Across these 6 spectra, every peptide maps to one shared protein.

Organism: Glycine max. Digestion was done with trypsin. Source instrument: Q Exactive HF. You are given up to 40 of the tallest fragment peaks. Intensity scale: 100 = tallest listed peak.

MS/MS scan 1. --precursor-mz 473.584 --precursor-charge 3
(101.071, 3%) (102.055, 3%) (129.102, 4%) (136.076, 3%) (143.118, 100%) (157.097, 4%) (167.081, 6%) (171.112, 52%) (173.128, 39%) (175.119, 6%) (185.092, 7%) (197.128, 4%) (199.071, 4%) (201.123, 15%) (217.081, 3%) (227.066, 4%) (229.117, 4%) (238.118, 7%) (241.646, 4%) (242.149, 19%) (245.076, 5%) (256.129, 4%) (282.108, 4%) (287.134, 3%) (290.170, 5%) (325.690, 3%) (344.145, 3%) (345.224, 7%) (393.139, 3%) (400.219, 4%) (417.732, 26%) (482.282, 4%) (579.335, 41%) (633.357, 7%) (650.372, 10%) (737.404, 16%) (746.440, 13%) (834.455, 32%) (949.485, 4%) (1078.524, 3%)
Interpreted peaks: imm(E) = 102.055; a2 = 143.118; internal-PS-CO = 157.097; internal-PS-H2O = 167.081; b2 = 171.112; y1 = 175.119; internal-PS = 185.092; internal-VE-CO = 201.123; internal-ED-CO = 217.081; internal-ED-H2O = 227.066; internal-VE = 229.117; internal-PSA-H2O = 238.118; y4^2 = 241.646; b3 = 242.149; internal-ED = 245.076; internal-PSA = 256.129; y5^2 = 290.170; y6^2 = 325.690; internal-VED = 344.145; y3 = 345.224; y8^2 = 417.732; y4 = 482.282; y5 = 579.335; y6 = 650.372; y7 = 737.404; y8 = 834.455; y9 = 949.485; y10 = 1078.524
Ranked matches:
#1 GLAVEDPSAPHGLR	0.99

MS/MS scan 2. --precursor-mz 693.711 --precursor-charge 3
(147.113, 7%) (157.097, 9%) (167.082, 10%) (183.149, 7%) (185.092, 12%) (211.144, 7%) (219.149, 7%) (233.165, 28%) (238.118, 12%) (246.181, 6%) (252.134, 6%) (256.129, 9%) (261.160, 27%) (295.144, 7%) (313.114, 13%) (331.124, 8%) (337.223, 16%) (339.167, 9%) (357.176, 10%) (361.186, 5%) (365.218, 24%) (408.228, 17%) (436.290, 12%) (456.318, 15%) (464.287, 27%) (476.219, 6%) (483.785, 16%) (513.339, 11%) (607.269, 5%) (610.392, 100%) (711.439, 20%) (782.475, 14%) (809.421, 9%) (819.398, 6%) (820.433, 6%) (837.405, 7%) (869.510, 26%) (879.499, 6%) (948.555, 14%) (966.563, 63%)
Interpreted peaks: y1 = 147.113; internal-PS-CO = 157.097; internal-PS-H2O = 167.082; internal-LP-CO = 183.149; internal-PS = 185.092; internal-LP = 211.144; a2 = 233.165; internal-PSA-H2O = 238.118; y2 = 246.181; internal-PGP = 252.134; internal-PSA = 256.129; b2 = 261.160; internal-FF = 295.144; internal-NDT-H2O = 313.114; internal-NDT = 331.124; internal-PSAT = 357.176; internal-FVN = 361.186; internal-PGPL = 365.218; b3 = 408.228; y4 = 456.318; internal-PGPLV = 464.287; y10^2 = 483.785; y5 = 513.339; y6 = 610.392; y7 = 711.439; y8 = 782.475; b7-H2O = 819.398; y9 = 869.510; y10-H2O = 948.555; y10 = 966.563
Ranked matches:
#1 IFFVNDTYLPSATPGPLVK	0.99

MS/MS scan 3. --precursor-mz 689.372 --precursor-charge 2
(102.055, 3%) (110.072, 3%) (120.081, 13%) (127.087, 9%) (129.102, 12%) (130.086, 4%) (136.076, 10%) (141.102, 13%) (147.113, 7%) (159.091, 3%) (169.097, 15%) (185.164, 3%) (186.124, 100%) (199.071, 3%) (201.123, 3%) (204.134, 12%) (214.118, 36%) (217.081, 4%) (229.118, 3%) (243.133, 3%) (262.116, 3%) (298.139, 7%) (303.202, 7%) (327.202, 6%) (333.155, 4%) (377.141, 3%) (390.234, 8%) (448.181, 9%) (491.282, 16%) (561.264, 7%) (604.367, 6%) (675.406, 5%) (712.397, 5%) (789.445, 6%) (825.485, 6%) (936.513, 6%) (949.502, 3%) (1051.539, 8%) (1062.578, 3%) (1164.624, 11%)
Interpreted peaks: imm(F) = 120.081; y1-H2O = 129.102; y1-NH3 = 130.086; y1 = 147.113; a2 = 186.124; internal-LD-CO = 201.123; y2 = 204.134; b2 = 214.118; internal-LD = 229.118; internal-FN = 262.116; y3 = 303.202; b3 = 327.202; internal-FNA = 333.155; y4 = 390.234; internal-DFNA = 448.181; y5 = 491.282; y6 = 604.367; y7 = 675.406; y8 = 789.445; y9 = 936.513; y10 = 1051.539; y11 = 1164.624
Ranked matches:
#1 NVLDFNAITSVGK	0.99

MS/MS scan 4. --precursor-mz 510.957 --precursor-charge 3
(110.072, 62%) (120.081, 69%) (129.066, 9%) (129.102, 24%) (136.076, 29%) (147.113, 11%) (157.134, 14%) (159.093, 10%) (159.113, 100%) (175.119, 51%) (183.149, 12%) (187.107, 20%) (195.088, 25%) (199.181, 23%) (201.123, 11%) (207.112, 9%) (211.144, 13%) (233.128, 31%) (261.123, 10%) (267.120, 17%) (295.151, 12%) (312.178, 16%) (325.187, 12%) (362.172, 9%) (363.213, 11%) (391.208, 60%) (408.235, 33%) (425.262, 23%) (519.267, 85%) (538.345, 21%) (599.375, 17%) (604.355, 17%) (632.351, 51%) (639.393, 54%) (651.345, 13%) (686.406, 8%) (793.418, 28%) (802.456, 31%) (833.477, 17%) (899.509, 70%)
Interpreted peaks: imm(H) = 110.072; imm(Y) = 136.076; y1 = 175.119; internal-LP-CO = 183.149; b2 = 195.088; internal-LP = 211.144; internal-PY-CO = 233.128; internal-PY = 261.123; y2-NH3 = 295.151; y2 = 312.178; internal-PVQ = 325.187; internal-PYT = 362.172; a4 = 363.213; b4 = 391.208; y3-NH3 = 408.235; y3 = 425.262; b5 = 519.267; y4 = 538.345; a6 = 604.355; b6 = 632.351; y5 = 639.393; y6 = 802.456; y7 = 899.509
Ranked matches:
#1 HGPVQLPYTLLHR	0.99

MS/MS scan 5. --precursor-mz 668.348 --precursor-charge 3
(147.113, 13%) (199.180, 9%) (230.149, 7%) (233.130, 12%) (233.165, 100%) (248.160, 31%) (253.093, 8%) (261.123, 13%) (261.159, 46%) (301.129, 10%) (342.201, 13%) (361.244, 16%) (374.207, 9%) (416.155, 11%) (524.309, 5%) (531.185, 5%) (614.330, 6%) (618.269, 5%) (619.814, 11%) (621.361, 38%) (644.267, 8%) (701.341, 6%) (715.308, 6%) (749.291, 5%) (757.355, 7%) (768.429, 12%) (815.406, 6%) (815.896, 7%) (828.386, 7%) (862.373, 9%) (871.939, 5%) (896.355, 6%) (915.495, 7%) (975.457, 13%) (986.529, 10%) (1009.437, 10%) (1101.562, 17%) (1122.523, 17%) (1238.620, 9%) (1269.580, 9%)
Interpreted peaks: y1 = 147.113; y2-H2O = 230.149; internal-PY-CO = 233.130; a2 = 233.165; y2 = 248.160; internal-HD = 253.093; internal-PY = 261.123; b2 = 261.159; internal-YH = 301.129; internal-ILD = 342.201; y3 = 361.244; internal-PYL = 374.207; internal-DYH = 416.155; y4 = 524.309; internal-DYHD = 531.185; y10^2 = 619.814; y5 = 621.361; y11^2 = 701.341; y6 = 768.429; y13^2 = 815.406; y14^2 = 871.939; y7 = 915.495; y8 = 986.529; y9 = 1101.562; y10 = 1238.620
Ranked matches:
#1 LFILDYHDAFFPYLTK	0.99

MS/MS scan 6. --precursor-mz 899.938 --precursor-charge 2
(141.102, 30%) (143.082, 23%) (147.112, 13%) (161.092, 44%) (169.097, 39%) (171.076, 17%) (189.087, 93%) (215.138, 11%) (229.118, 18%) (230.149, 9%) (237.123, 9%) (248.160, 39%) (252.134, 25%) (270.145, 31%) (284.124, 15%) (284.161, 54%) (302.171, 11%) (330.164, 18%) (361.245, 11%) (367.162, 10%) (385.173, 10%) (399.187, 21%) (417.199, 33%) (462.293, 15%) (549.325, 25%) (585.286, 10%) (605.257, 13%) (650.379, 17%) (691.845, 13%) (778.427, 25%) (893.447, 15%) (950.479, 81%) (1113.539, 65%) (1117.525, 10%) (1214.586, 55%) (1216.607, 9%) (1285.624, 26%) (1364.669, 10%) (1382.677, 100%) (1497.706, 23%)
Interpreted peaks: internal-PA-CO = 141.102; y1 = 147.112; a2 = 161.092; internal-PA = 169.097; b2-H2O = 171.076; b2 = 189.087; internal-TL = 215.138; internal-LD = 229.118; y2-H2O = 230.149; y2 = 248.160; internal-PAT-H2O = 252.134; internal-PAT = 270.145; internal-DPA = 284.124; b3-H2O = 284.161; b3 = 302.171; internal-TLD = 330.164; y3 = 361.245; internal-DPAT = 385.173; b4-H2O = 399.187; b4 = 417.199; y4 = 462.293; y5 = 549.325; b6 = 585.286; internal-PATYGD = 605.257; y6 = 650.379; y13^2 = 691.845; y7 = 778.427; y8 = 893.447; y9 = 950.479; y10 = 1113.539; y11 = 1214.586; y12 = 1285.624; y13-H2O = 1364.669; y13 = 1382.677; y14 = 1497.706
Ranked matches:
#1 STLDPATYGDQTSTITK	0.99

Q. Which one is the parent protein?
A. Lipoxygenase (VLXC, A0A0R0IYE6).

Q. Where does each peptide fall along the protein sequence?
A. NVLDFNAITSVGK (23-35), IFFVNDTYLPSATPGPLVK (170-188), STLDPATYGDQTSTITK (395-411), LFILDYHDAFFPYLTK (432-447), GLAVEDPSAPHGLR (610-623), HGPVQLPYTLLHR (830-842).

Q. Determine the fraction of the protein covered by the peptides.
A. 11% coverage, from 92 of 859 residues.